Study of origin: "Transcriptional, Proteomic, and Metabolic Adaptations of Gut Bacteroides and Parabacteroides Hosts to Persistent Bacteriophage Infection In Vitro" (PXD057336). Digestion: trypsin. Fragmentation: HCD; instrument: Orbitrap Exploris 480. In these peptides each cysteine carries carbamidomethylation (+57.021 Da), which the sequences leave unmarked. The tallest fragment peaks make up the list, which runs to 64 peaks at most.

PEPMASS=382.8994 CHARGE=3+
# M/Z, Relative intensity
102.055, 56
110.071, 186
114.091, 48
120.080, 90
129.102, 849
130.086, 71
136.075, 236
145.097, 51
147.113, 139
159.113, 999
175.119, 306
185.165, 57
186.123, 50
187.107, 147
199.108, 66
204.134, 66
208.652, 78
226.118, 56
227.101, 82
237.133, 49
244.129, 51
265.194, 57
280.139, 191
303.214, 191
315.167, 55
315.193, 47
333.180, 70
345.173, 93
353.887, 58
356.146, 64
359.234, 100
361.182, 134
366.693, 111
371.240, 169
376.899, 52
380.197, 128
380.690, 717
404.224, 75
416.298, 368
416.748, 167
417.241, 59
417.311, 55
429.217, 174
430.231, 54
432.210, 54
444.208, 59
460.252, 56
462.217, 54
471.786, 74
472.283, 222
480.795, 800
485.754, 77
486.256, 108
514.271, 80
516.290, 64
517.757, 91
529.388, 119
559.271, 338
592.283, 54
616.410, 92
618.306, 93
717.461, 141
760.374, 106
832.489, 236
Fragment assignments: 159.113 a2 | 175.119 y1 | 187.107 b2 | 208.652 y3(2+) | 244.129 internal KD | 265.194 y4(2+) | 303.214 y2 | 353.887 y9(3+) | 359.234 y6(2+) | 376.899 precursor-18(3+) | 416.298 y3 | 416.748 y7(2+) | 430.231 b4 | 432.210 internal KDTS | 471.786 y8-18(2+) | 472.283 y8-17(2+) | 480.795 y8(2+) | 616.410 y5 | 618.306 b6 | 717.461 y6 | 832.489 y7
Likeliest peptide: SVKDTSLLKR [confident, 99%]
Modifications: none | Calculated monoisotopic mass: 1145.6768 Da | Precursor error: -0.4 ppm | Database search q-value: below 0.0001 | Protein: Riboflavin biosynthesis protein RibD (ribD, A0A6N2X935) | Neutral mass: 1145.676 Da